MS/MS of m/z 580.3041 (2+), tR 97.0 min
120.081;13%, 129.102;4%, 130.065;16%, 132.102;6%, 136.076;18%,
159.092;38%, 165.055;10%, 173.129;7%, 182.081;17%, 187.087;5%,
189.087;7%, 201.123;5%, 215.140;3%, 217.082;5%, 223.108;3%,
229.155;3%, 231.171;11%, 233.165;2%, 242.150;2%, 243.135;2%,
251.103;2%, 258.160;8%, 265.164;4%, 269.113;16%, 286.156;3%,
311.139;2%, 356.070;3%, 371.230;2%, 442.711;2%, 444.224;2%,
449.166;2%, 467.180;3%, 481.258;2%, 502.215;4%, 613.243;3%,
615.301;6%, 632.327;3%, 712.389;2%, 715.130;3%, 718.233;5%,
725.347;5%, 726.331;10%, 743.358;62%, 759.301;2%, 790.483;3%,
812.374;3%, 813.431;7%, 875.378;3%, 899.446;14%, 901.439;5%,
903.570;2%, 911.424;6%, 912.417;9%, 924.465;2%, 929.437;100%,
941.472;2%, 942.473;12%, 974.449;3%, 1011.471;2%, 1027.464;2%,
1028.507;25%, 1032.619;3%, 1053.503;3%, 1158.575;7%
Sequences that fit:
#1 KEEDLQWVL [0.99]
Calculated monoisotopic mass: 1158.5921 Da
Precursor error: +1.3 ppm
Share of listed intensity explained: 55%
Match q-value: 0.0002
Observed mass: 1158.594 Da
Order not fixed by the main ion series: K1-D4
Fragment assignments: 132.10 (y1), 159.09 (imm(W)), 231.17 (y2), 242.15 (internal LQ), 258.16 (internal WV-CO), 286.16 (internal WV), 502.22 (b4), 615.30 (b5), 725.35 (b6-H2O), 726.33 (b6-NH3), 743.36 (b6), 901.44 (a7), 911.42 (b7-H2O), 912.42 (b7-NH3), 929.44 (b7), 1011.47 (b8-NH3), 1028.51 (b8)

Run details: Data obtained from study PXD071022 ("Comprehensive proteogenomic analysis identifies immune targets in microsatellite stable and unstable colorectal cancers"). The biological material was derived from Homo sapiens. Experimental condition: material: primary tumor tissue (colon); clinical group: colorectal adenocarcinoma; extract: HLA class I peptides (W6/32 immunoprecipitation). Protease treatment was omitted before the peptides were measured. Mass spectrometer used: Orbitrap Ascend.